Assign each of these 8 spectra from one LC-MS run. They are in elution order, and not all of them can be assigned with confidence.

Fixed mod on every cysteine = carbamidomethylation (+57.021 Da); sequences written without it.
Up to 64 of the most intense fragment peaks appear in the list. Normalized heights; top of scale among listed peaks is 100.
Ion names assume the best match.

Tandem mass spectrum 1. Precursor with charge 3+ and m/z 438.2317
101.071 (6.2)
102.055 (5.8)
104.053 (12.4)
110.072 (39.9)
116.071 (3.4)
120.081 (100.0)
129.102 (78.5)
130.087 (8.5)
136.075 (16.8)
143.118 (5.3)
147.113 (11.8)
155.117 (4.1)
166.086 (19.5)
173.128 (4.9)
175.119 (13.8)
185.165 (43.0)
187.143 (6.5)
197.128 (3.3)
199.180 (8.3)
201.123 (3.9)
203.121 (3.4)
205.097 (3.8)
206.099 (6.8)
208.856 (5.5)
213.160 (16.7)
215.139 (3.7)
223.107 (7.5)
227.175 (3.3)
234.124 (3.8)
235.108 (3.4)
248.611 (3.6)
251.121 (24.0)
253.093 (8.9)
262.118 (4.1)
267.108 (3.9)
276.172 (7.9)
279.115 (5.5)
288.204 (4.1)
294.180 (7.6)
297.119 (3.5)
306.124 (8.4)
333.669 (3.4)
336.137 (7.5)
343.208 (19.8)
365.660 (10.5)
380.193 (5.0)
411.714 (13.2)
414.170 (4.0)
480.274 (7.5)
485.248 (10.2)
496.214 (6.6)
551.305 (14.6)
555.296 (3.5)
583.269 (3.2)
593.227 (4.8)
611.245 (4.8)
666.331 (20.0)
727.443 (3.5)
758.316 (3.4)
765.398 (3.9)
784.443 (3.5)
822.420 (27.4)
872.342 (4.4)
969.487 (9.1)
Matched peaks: 175.119: y1 +R, 343.208: y3 +PA, 551.305: y5 +AH, 666.331: y6 +D, 333.669: y6++, 765.398: y7 +V, 822.420: y8 +G, 411.714: y8++, 969.487: y9 +F, 485.248: y9++, 213.160: b2 +LV, 185.165: a2, 205.097: int FG, 251.121: int MF-CO, 279.115: int MF, 336.137: int MFG, 104.053: M immonium, 110.072: H immonium, 120.081: F immonium
Candidate: LVMFGVDAHPAR (0.99)
Calculated monoisotopic mass: 1311.6758 Da
Precursor mass error: -1.9 ppm
Intensity explained: 53%
Bonds covered: 8 of 11
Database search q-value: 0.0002

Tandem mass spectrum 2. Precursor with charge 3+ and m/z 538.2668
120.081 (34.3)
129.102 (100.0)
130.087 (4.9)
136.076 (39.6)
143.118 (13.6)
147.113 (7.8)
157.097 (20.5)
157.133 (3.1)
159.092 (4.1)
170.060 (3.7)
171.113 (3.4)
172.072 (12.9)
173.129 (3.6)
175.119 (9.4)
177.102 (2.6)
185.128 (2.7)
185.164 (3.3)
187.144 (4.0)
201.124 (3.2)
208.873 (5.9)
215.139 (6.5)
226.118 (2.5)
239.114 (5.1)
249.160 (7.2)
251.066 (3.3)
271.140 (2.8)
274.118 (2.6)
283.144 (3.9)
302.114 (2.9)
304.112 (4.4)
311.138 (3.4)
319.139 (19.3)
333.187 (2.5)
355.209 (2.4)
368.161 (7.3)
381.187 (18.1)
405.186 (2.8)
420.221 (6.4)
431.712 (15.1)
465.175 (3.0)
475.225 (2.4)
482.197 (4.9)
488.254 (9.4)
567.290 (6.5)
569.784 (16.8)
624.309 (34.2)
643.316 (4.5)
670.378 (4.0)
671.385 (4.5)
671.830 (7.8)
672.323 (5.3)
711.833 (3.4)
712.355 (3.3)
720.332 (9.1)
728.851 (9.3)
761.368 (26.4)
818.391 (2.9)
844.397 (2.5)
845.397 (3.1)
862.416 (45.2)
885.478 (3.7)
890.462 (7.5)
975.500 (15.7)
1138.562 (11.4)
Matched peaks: 175.119: y1 +R, 333.187: y3 +GT, 420.221: y4 +S, 567.290: y5 +F, 624.309: y6 +G, 761.368: y7 +H, 381.187: y7++, 862.416: y8 +T, 431.712: y8++, 975.500: y9 +I, 488.254: y9++, 1138.562: y10 +Y, 569.784: y10++, 643.316: y11++ +F, 671.830: y12++ +G, 728.851: y13++ +N, 157.097: b2 +GV, 271.140: b3 +N, 475.225: b5 +GF, 844.397: y8-H2O, 720.332: y13-NH3++, 311.138: b4-NH3, 129.102: a2, 172.072: int NG, 187.144: int IT-CO, 215.139: int IT, 239.114: int TH, 319.139: int NGF, 368.161: int GFY, 120.081: F immonium, 136.076: Y immonium
Candidate: GVNGFYITHGFSGTR (0.99)
Calculated monoisotopic mass: 1611.7794 Da
Precursor mass error: -0.5 ppm
Intensity explained: 78%
Bonds covered: 12 of 14
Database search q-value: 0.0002

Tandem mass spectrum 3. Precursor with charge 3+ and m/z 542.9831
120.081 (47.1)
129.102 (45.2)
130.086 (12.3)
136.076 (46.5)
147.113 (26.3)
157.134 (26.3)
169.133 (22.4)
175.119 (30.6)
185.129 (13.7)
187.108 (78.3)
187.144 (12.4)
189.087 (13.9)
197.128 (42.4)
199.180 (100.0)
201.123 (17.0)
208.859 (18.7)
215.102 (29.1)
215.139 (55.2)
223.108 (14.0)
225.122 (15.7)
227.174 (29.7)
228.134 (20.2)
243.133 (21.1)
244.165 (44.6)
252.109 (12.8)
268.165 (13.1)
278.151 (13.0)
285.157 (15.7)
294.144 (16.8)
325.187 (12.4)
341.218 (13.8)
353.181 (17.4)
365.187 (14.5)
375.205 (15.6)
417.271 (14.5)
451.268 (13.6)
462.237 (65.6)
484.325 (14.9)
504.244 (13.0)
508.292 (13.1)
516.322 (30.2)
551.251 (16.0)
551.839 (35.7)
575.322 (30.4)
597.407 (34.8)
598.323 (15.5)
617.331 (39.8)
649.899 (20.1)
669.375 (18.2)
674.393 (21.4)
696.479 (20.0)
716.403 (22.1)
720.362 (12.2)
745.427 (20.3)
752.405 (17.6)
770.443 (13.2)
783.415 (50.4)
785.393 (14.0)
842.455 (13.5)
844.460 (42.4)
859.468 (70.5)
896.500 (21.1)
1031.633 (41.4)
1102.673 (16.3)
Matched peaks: 175.119: y1 +R, 484.325: y4 +VIP, 597.407: y5 +L, 696.479: y6 +V, 417.271: y7++ +H, 1031.633: y9 +PT, 516.322: y9++, 1102.673: y10 +A, 551.839: y10++, 649.899: y12++ +PV, 215.102: b2 +DV, 669.375: b13-H2O++, 187.108: a2, 268.165: int PVA, 451.268: int THVL
Candidate: DVNPVAPTHVLVIPR (0.99)
Calculated monoisotopic mass: 1625.9253 Da
Precursor mass error: +1.3 ppm
Intensity explained: 24%
Bonds covered: 9 of 14
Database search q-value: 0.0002

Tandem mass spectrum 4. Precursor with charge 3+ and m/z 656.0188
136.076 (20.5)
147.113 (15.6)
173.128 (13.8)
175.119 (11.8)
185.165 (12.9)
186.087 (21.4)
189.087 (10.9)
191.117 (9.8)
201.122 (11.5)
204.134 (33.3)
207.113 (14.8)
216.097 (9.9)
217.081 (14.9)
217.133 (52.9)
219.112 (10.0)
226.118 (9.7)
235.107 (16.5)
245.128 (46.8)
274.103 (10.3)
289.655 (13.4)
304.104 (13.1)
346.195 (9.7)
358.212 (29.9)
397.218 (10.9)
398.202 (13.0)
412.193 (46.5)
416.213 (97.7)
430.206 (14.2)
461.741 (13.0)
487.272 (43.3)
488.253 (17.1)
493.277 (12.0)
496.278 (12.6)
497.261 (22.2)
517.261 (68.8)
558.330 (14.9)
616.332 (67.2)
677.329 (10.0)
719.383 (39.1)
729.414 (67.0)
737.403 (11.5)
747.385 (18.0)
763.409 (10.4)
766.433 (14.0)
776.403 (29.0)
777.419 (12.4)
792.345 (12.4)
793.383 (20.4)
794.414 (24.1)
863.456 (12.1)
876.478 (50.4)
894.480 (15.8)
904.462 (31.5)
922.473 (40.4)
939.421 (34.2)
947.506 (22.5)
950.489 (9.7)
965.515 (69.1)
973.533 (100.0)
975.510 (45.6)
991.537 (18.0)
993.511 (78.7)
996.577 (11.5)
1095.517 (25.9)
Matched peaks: 147.113: y1 +K, 204.134: y2 +G, 416.213: y4 +PD, 517.261: y5 +T, 616.332: y6 +V, 729.414: y7 +L, 876.478: y8 +F, 973.533: y9 +P, 487.272: y9++, 217.081: b2 +ES, 274.103: b3 +G, 430.206: b4 +R, 737.403: b7 +PPL, 794.414: b8 +G, 922.473: b9 +Q, 461.741: b9++, 993.511: b10 +A, 497.261: b10++, 398.202: y4-H2O, 412.193: b4-H2O, 719.383: b7-H2O, 776.403: b8-H2O, 904.462: b9-H2O, 975.510: b10-H2O, 488.253: b10-H2O++, 189.087: a2, 894.480: a9, 965.515: a10, 173.128: int VT-CO, 186.087: int GQ, 201.122: int VT, 217.133: int PF-CO, 245.128: int PF, 358.212: int PFL, 493.277: int PPLGQ, 558.330: int PFLVT
Candidate: ESGRPPLGQAPFLVTPDGK (0.99)
Calculated monoisotopic mass: 1965.0320 Da
Precursor mass error: +1.3 ppm
Intensity explained: 76%
Bonds covered: 14 of 18
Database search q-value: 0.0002

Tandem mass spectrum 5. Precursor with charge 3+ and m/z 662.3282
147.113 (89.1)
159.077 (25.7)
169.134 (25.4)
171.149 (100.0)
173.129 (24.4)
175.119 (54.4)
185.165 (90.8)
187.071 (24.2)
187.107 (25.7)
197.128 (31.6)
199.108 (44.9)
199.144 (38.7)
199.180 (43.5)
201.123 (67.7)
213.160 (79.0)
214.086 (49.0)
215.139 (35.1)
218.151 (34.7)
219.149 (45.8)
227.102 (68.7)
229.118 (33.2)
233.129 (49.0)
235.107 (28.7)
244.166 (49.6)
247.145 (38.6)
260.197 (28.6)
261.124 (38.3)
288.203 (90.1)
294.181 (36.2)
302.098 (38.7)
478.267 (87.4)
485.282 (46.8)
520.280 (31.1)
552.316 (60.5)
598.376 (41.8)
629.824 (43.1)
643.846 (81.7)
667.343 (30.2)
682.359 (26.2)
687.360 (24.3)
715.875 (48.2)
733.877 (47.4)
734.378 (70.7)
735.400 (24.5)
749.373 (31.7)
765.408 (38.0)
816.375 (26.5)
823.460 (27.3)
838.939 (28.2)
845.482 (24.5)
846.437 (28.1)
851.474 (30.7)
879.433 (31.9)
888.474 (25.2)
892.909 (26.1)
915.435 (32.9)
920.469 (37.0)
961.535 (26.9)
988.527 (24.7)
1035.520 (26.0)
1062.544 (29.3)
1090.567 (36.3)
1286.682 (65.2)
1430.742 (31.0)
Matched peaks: 147.113: y1 +K, 260.197: y2 +I, 823.460: y7, 667.343: y11-H2O++
Candidate: FM(+15.99)EPIHEYVLYTDAIK (0.60)

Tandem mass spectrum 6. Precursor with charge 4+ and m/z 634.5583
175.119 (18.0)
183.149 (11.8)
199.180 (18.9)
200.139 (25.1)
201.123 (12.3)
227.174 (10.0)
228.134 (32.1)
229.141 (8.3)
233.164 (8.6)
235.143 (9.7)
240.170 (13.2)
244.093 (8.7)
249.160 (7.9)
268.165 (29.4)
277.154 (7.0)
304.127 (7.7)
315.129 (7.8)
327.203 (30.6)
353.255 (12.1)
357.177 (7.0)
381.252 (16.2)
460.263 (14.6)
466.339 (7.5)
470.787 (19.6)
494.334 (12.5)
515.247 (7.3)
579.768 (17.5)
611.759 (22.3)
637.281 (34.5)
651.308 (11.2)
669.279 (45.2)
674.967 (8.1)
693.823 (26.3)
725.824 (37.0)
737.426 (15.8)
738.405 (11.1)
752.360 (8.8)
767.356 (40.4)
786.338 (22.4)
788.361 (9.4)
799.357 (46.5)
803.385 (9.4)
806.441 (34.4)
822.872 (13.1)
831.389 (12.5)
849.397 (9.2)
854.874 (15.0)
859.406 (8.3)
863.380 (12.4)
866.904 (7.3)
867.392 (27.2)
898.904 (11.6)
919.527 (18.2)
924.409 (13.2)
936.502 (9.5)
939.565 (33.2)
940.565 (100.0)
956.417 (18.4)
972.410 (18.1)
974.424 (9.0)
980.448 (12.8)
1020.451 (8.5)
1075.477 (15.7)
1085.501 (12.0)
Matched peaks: 788.361: y7, 859.406: y8 +A, 974.424: y9 +D, 1075.477: y10 +T, 786.338: b7, 972.410: b8 +W, 1085.501: b9 +L, 277.154: y2-NH3, 357.177: y6-H2O++, 956.417: y9-H2O, 866.904: y15-NH3++
Candidate: VRDENGDWLIYVTDAGQGDHFK (0.90)
Calculated monoisotopic mass: 2534.1826 Da
Precursor mass error: +8.5 ppm
Intensity explained: 12%
Bonds covered: 7 of 21
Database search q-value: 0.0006
Likely co-fragmented peptide: GPILLQDAQFLDEM(+15.99)SHFDRER, charge 4, m/z 634.06; its peaks: 175.119: y1, 268.165: b3, 381.252: b4, 460.263: y3, 494.334: b5

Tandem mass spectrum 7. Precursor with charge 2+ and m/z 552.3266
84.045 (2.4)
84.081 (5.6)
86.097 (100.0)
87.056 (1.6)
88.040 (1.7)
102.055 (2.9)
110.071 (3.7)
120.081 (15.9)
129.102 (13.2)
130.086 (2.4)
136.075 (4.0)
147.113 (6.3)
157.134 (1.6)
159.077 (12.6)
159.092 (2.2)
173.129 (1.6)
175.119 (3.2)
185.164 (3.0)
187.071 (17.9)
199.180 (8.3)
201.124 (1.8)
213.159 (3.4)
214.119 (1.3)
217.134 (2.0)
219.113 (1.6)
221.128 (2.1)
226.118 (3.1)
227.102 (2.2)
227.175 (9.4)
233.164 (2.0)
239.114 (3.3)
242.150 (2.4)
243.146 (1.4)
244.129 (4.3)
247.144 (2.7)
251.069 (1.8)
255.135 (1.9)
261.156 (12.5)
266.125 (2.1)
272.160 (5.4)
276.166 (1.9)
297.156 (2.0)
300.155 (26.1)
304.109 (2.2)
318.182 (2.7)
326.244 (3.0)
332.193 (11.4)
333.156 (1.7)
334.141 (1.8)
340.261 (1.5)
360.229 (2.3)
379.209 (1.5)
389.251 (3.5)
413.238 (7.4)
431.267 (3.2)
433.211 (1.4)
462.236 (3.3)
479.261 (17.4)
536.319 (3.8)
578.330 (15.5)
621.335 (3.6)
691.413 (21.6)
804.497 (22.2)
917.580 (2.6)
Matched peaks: 147.113: y1 +K, 261.156: y2 +N, 332.193: y3 +A, 479.261: y4 +F, 578.330: y5 +V, 691.413: y6 +L, 804.497: y7 +L, 917.580: y8 +I, 187.071: b2 +DA, 300.155: b3 +I, 413.238: b4 +L, 129.102: y1-H2O, 130.086: y1-NH3, 243.146: y2-H2O, 244.129: y2-NH3, 462.236: y4-NH3, 88.040: a1, 159.077: a2, 272.160: a3, 185.164: int LV-CO, 199.180: int IL-CO, 213.159: int LV, 219.113: int FA, 227.175: int IL, 247.144: int VF, 318.182: int VFA, 326.244: int LLV, 333.156: int FAN, 340.261: int ILL, 360.229: int LVF, 431.267: int LVFA, 84.081: K-NH3 immonium, 86.097: L/I immonium, 87.056: N immonium, 120.081: F immonium
Candidate: DAILLVFANK (0.99)
Calculated monoisotopic mass: 1102.6386 Da
Precursor mass error: +0.0 ppm
Intensity explained: 84%
Bonds covered: 8 of 9
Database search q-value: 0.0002

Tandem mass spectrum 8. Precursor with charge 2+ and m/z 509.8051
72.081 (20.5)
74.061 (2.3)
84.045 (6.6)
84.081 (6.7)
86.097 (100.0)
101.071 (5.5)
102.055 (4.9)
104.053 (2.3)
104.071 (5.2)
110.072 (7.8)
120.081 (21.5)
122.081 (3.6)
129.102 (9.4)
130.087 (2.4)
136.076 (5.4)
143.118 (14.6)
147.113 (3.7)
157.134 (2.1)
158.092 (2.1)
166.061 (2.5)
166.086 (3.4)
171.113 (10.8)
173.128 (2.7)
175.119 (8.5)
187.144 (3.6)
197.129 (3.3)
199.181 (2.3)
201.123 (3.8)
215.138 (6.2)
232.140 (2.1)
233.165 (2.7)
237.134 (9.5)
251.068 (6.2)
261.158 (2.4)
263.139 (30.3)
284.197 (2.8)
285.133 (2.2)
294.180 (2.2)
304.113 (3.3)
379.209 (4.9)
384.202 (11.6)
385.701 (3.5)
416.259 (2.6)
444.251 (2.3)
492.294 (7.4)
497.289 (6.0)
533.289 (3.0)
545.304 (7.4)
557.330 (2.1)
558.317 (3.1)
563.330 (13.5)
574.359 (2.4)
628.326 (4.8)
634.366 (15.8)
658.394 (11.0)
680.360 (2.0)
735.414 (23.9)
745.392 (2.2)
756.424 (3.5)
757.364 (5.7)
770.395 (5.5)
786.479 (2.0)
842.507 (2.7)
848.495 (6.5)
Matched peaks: 175.119: y1 +R, 232.140: y2 +G, 379.209: y3 +F, 492.294: y4 +L, 563.330: y5 +A, 634.366: y6 +A, 735.414: y7 +T, 848.495: y8 +L, 171.113: b2 +GL, 284.197: b3 +L, 158.092: y1-NH3, 143.118: a2, 187.144: int LT-CO, 197.129: int LT-H2O, 215.138: int LT, 233.165: int LF-CO, 261.158: int LF, 74.061: T immonium, 86.097: L/I immonium, 120.081: F immonium
Candidate: GLLTAALFGR (0.99)
Calculated monoisotopic mass: 1017.5971 Da
Precursor mass error: -1.4 ppm
Intensity explained: 52%
Bonds covered: 8 of 9
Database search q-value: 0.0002

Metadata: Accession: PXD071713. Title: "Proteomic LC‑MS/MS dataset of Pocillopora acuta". This sample is of Pocillopora acuta origin. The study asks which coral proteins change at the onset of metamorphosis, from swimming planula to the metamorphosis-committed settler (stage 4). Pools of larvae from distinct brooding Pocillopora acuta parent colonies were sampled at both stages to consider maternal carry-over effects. Pools of 10 larvae extracted with TFA and neutralised with Tris, reduced (TCEP), alkylated (chloroacetamide), trypsin-digested and C18-desalted. NanoLC on CSH C18 with a 45 min gradient, Q Exactive HF, positive ESI, Top20 DDA. Conditions of this sample: material: whole larvae (pool of 10); time: stage 4 settler. Digestion protease: trypsin. Instrument: Q Exactive HF, HCD.